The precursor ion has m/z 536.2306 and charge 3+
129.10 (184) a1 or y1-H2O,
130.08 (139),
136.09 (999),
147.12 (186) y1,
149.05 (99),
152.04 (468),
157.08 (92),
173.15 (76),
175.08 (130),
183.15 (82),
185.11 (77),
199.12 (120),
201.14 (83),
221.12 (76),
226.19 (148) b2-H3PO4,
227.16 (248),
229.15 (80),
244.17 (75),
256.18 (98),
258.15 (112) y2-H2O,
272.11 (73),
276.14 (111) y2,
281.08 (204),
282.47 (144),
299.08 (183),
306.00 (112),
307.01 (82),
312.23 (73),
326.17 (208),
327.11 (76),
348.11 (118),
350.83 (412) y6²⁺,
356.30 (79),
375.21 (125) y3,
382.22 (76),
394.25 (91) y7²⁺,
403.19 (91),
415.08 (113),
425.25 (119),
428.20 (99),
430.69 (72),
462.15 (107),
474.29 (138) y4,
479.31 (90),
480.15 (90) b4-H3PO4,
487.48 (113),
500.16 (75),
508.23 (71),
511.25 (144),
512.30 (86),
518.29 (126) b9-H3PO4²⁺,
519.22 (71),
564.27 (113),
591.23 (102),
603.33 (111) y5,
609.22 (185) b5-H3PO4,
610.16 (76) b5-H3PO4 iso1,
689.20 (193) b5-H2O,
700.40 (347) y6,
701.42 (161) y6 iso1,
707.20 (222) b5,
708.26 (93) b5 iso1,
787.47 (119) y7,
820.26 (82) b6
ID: RS(+79.97)S(+79.97)SELSPEVVEK
Assignment confidence: 50%
Close rivals: RSS(+79.97)S(+79.97)ELSPEVVEK, probability 35%; RS(+79.97)SS(+79.97)ELSPEVVEK, probability 10%
The site of the modification is ambiguous.
Source protein: Serine/arginine repetitive matrix protein 2 (Srrm2, Q8BTI8) | Position in protein: 1337-1349 | Species: Mus musculus

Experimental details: Sample origin: Mus musculus. The instrument used was Orbitrap Fusion Lumos. Low-resolution MS/MS; allow 0.5 m/z on fragment masses.